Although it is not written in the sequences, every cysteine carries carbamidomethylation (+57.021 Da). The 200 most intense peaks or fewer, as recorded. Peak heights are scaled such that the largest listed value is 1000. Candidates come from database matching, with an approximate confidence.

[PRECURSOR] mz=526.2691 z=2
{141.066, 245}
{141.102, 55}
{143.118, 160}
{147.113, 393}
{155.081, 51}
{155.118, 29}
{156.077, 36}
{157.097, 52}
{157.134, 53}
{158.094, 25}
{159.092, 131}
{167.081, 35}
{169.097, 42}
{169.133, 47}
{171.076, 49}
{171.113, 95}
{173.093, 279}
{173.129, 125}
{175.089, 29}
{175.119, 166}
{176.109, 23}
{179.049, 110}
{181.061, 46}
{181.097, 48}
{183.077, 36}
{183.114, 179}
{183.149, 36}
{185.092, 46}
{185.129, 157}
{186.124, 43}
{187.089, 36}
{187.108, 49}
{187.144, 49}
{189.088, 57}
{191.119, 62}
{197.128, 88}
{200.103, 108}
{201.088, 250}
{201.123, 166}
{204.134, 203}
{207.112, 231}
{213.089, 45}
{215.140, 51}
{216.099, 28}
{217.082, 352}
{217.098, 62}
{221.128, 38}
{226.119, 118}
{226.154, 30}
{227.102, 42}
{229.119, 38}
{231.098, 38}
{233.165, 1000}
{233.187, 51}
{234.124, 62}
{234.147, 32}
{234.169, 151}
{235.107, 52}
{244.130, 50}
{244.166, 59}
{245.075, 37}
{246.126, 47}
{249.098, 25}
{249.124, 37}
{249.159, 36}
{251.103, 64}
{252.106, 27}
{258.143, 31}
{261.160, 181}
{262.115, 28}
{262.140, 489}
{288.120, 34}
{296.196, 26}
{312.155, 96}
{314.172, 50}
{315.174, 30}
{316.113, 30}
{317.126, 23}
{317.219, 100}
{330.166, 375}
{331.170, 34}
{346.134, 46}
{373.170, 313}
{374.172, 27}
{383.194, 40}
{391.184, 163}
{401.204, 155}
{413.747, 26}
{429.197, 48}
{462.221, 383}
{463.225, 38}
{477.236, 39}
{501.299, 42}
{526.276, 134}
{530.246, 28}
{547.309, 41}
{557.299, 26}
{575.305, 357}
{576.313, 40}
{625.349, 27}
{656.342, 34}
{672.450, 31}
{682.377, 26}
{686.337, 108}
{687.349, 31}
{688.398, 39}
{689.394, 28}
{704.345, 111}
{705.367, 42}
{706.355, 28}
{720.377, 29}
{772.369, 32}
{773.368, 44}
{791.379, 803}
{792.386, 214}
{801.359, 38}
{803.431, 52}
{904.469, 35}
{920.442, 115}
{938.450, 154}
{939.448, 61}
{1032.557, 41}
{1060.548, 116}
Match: LFSELAEDK (confidence 99%)
Modifications: none
Formula: C47H74N10O17
Monoisotopic mass: 1050.5233 Da
Precursor error: +0.3 ppm
Bond coverage: 8 of 8
Measured neutral mass: 1050.524 Da
Termini: one end was not made by the enzyme
Residues the ladder does not order: none
Identified fragments:
147.11	y1
157.13	internal LA-CO
173.09	internal AE-CO
183.08	internal AE-H2O
185.13	internal LA
189.09	internal SE-CO
201.09	internal AE
207.11	internal FS-CO
217.08	internal SE
217.10	internal FS-H2O
233.17	a2
235.11	internal FS
244.13	y2-H2O
261.16	b2
262.14	y2
312.16	internal SEL-H2O
314.17	internal ELA
316.11	internal AED
330.17	internal SEL
331.17	internal SEL 13C
373.17	y3-H2O
374.17	y3-H2O 13C
391.18	y3
401.20	internal SELA
429.20	internal LAED
462.22	y4
463.23	y4 13C
477.24	b4
557.30	y5-H2O
575.31	y5
686.34	y6-H2O
704.35	y6
773.37	y7-H2O
791.38	y7
792.39	y7 13C
920.44	y8-H2O
938.45	y8
939.45	y8 13C

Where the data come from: Species sampled: Equus caballus. Proteins were digested with trypsin. MS2 fragmentation method: HCD.